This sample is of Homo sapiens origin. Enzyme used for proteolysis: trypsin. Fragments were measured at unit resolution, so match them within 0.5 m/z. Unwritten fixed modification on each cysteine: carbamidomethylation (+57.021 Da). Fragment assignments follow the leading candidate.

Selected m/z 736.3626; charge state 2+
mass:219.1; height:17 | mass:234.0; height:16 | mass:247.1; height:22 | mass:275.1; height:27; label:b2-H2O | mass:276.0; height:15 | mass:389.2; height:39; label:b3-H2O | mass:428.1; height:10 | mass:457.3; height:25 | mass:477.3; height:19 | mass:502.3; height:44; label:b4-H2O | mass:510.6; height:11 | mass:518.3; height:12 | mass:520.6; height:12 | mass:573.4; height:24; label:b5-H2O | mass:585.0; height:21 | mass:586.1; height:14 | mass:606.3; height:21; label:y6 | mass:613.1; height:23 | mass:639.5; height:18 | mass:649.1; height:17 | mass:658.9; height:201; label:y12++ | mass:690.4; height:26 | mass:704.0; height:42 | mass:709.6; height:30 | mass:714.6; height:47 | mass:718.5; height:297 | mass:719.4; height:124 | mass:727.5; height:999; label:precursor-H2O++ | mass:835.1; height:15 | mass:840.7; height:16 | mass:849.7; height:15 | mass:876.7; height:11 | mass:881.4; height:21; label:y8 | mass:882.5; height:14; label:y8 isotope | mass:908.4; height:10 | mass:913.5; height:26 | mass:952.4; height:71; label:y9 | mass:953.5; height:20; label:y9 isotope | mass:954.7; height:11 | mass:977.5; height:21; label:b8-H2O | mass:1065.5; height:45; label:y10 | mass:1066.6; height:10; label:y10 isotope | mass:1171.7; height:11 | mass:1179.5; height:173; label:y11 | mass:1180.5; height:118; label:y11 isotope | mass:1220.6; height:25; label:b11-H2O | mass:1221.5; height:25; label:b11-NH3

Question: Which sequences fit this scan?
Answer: (ac)-LHNLAQFEGGESK
How sure: fairly confident